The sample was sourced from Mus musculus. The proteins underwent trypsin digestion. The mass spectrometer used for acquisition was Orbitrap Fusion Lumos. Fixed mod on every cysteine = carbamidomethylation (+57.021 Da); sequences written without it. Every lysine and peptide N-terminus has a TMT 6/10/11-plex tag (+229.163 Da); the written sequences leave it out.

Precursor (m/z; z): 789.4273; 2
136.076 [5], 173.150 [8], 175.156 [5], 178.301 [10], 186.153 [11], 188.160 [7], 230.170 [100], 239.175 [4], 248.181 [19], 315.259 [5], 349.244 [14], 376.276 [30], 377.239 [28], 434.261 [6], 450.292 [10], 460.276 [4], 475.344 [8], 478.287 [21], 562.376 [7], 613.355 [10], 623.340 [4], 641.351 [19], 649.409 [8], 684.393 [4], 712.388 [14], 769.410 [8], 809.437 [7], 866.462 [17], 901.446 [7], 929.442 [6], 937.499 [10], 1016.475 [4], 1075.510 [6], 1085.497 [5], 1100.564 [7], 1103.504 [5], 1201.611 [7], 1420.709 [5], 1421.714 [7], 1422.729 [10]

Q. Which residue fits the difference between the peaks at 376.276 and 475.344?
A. Spacing 99.068 -> valine (V), residue mass 99.068.

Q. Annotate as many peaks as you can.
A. y1 +K 376.276; y2 +V 475.344; y3 +S 562.376; y4 +S 649.409; y5 +C 809.437; y6 +G 866.462; y7 +A 937.499; y8 +Y 1100.564; y9 +T 1201.611; b1 +F 377.239; b2 +T 478.287; b3 +Y 641.351; b4 +A 712.388; b5 +G 769.410; b6 +C 929.442; b7 +S 1016.475; b8 +S 1103.504; b2-H2O 460.276; b3-H2O 623.340; b8-H2O 1085.497; a1 349.244; a2 450.292; a3 613.355; a4 684.393; a6 901.446; a8 1075.510; immonium Y 136.076; whole tag 230.170

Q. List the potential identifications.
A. FTYAGCSSVK (prob. 99%)

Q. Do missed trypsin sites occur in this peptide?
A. Count: 0.